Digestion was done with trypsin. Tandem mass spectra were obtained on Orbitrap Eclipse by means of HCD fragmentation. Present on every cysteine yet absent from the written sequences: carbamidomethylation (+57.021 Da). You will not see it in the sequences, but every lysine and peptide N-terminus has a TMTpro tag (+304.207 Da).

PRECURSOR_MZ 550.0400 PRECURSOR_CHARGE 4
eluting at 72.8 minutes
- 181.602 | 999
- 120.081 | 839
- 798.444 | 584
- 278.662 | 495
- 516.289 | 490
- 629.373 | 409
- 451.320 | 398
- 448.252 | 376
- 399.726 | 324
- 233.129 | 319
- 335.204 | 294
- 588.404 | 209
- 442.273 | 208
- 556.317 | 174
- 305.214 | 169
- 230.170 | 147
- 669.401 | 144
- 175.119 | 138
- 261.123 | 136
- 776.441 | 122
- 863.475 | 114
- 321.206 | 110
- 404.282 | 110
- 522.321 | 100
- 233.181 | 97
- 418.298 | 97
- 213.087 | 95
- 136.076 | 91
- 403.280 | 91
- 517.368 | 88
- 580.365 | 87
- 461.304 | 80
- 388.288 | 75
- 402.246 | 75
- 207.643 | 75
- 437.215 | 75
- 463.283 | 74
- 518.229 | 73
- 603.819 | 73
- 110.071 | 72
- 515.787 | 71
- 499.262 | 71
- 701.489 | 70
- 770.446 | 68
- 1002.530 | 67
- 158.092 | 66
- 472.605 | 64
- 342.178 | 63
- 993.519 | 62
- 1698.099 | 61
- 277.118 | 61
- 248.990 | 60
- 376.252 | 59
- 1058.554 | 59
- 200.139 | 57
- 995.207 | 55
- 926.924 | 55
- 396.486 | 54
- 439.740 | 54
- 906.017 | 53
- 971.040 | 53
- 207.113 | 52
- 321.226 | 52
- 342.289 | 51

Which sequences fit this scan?
HNLEPYFESFINNLR (0.99)

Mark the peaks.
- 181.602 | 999 ?
- 120.081 | 839 imm. F
- 798.444 | 584 b4
- 278.662 | 495 b2^2
- 516.289 | 490 y4
- 629.373 | 409 y5
- 451.320 | 398 ?
- 448.252 | 376 b5^2
- 399.726 | 324 b4^2
- 233.129 | 319 internal PY-28
- 335.204 | 294 b3^2
- 588.404 | 209 ?
- 442.273 | 208 b1
- 556.317 | 174 b2
- 305.214 | 169 tag ion
- 230.170 | 147 ?
- 669.401 | 144 b3
- 175.119 | 138 y1
- 261.123 | 136 internal PY
- 776.441 | 122 y6
- 863.475 | 114 y7
- 321.206 | 110 ?
- 404.282 | 110 ?
- 522.321 | 100 ?
- 233.181 | 97 ?
- 418.298 | 97 ?
- 213.087 | 95 ?
- 136.076 | 91 imm. Y
- 403.280 | 91 ?
- 517.368 | 88 ?
- 580.365 | 87 ?
- 461.304 | 80 ?
- 388.288 | 75 ?
- 402.246 | 75 y3
- 207.643 | 75 ?
- 437.215 | 75 ?
- 463.283 | 74 ?
- 518.229 | 73 ?
- 603.819 | 73 ?
- 110.071 | 72 imm. H
- 515.787 | 71 ?
- 499.262 | 71 y4-17
- 701.489 | 70 ?
- 770.446 | 68 a4
- 1002.530 | 67 ?
- 158.092 | 66 y1-17
- 472.605 | 64 ?
- 342.178 | 63 internal INN
- 993.519 | 62 ?
- 1698.099 | 61 ?
- 277.118 | 61 internal FE
- 248.990 | 60 ?
- 376.252 | 59 ?
- 1058.554 | 59 b6
- 200.139 | 57 ?
- 995.207 | 55 ?
- 926.924 | 55 ?
- 396.486 | 54 ?
- 439.740 | 54 b5-17^2
- 906.017 | 53 ?
- 971.040 | 53 ?
- 207.113 | 52 ?
- 321.226 | 52 ?
- 342.289 | 51 ?

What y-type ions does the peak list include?
y1, y3, y4, y5, y6 and y7.

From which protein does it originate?
Keratin, type II cytoskeletal 1 (KRT1, P04264, Homo sapiens), residues 225 to 239.

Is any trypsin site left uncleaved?
No missed sites.

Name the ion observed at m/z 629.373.
It is y5 at m/z 629.373: the last 5 residues (INNLR), charge 1+.